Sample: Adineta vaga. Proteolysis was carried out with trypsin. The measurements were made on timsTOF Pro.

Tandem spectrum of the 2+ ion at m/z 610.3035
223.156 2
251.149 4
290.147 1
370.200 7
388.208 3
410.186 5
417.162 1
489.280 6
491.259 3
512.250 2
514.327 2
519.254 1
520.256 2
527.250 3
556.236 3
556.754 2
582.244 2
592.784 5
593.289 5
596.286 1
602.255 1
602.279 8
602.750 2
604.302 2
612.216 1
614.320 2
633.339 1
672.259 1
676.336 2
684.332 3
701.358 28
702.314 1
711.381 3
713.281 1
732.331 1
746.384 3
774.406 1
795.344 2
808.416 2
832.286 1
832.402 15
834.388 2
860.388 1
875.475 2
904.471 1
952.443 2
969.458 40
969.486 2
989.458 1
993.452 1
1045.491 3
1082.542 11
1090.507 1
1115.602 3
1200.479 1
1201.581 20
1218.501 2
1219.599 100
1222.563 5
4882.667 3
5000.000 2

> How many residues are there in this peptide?
Peptide length = 10 residues.

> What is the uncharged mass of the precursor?
First m/z − 1.00728, then × 2: 1218.592 Da.

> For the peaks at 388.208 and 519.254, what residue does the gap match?
The gap is 131.046, which matches methionine (M), residue mass 131.040.

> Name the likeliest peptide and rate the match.
HLHMPDKADR, 99%

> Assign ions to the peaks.
223.16 is a2, 251.15 is b2, 290.15 is y2, 370.20 is b3-H2O, 388.21 is b3, 489.28 is y4, 491.26 is a4, 519.25 is b4, 527.25 is internal-PDKAD, 604.30 is y5, 684.33 is y6-NH3, 701.36 is y6, 832.40 is y7, 952.44 is y8-NH3, 969.46 is y8, 1045.49 is b9, 1082.54 is y9, 1219.60 is prec

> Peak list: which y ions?
y2, y4, y5, y6, y7, y8 and y9.

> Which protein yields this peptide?
Isocitrate dehydrogenase [NAD] subunit, mitochondrial (EDS130_LOCUS3293, A0A813P3Y5, Adineta ricciae), residues 332 to 341; the same sequence is also encoded elsewhere (other genes: 1).

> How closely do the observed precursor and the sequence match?
Taking 610.3037 as the calculated m/z, the error equals -0.3 ppm.